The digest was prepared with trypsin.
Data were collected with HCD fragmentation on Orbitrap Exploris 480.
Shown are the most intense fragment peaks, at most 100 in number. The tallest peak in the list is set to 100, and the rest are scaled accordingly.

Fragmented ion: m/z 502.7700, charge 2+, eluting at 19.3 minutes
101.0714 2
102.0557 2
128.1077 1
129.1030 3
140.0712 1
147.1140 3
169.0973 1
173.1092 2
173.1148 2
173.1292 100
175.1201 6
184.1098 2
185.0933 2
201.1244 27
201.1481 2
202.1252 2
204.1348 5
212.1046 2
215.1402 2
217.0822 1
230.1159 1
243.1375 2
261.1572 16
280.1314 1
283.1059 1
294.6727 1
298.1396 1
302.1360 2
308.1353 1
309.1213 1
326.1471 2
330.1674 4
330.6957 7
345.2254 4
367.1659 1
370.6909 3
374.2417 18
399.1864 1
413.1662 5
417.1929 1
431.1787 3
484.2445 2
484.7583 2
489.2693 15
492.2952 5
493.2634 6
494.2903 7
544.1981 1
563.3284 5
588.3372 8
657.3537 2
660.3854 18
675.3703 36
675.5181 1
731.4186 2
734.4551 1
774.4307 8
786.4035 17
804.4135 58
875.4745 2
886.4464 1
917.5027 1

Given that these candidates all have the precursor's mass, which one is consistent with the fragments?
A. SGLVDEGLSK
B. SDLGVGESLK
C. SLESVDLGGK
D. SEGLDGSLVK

C
b and y ion matches: 2 for A, 2 for B, 12 for C and 4 for D.

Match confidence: firm, 99%
Peak labels:
102.0557	E immonium
129.1030	y(1)-H2O+
147.1140	y(1)+
173.1292	a(2)+
201.1244	b(2)+
202.1252	b(2)+ iso1
204.1348	y(2)+
215.1402	internal-LE-CO
217.0822	internal-ES
243.1375	internal-LE
261.1572	y(3)+
294.6727	y(6)++
302.1360	internal-SVD
330.1674	b(3)+
374.2417	y(4)+
399.1864	b(4)-H2O+
431.1787	internal-ESVD
489.2693	y(5)+
588.3372	y(6)+
657.3537	y(7)-H2O+
675.3703	y(7)+
786.4035	y(8)-H2O+
804.4135	y(8)+
917.5027	y(9)+
Likely co-fragmented peptide: QTNPAFGIR, 2+, precursor 502.27. Ions: y(1)+ 175.1201, b(2)+ 230.1159, y(3)+ 345.2254, y(4)+ 492.2952, y(5)+ 563.3284, y(6)+ 660.3854, y(7)+ 774.4307, y(8)+ 875.4745